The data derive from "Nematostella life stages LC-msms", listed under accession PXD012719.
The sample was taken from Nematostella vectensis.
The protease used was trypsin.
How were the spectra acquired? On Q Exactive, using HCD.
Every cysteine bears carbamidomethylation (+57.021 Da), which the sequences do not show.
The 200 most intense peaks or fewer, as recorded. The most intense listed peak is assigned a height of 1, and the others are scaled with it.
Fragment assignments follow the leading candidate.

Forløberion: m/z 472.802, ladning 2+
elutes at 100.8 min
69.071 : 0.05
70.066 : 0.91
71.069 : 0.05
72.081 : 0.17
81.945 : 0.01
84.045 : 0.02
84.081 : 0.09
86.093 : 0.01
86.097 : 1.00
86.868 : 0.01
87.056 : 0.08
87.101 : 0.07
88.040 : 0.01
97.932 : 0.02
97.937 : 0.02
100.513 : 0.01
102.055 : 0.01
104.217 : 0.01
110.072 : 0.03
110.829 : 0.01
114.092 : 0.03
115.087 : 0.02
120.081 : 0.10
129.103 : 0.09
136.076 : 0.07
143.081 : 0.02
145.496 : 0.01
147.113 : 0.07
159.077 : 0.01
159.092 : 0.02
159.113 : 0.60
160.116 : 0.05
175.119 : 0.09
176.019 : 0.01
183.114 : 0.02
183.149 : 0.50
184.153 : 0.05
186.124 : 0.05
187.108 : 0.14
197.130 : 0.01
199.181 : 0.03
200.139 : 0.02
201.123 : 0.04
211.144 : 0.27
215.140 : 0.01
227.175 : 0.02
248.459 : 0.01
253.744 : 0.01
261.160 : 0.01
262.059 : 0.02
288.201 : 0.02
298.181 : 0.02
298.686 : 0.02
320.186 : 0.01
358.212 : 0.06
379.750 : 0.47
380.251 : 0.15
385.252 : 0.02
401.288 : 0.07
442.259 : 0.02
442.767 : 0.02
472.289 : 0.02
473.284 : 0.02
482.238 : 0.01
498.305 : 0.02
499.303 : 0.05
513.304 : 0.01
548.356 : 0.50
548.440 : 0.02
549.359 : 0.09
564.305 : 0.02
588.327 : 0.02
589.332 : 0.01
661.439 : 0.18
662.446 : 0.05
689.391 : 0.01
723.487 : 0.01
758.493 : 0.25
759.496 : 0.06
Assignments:
175.12	y1
288.20	y2
401.29	y3
548.36	y4
661.44	y5
758.49	y6
379.75	y6^2+
187.11	b2
159.11	a2
183.15	int(PL-CO)
197.13	int(VP)
199.18	int(LI-CO)
211.14	int(PL)
227.18	int(LI)
261.16	int(LF)
358.21	int(PLF)
70.07	immonium P
72.08	immonium V
86.10	immonium L/I
120.08	immonium F
71.07	immonium P 13C
87.10	immonium L/I 13C
160.12	a2 13C
184.15	int(PL-CO) 13C
380.25	y6^2+ 13C
549.36	y4 13C
662.45	y5 13C
759.50	y6 13C
Shortlist:
1. SVPLFLIR 0.99
Matched intensity: 82%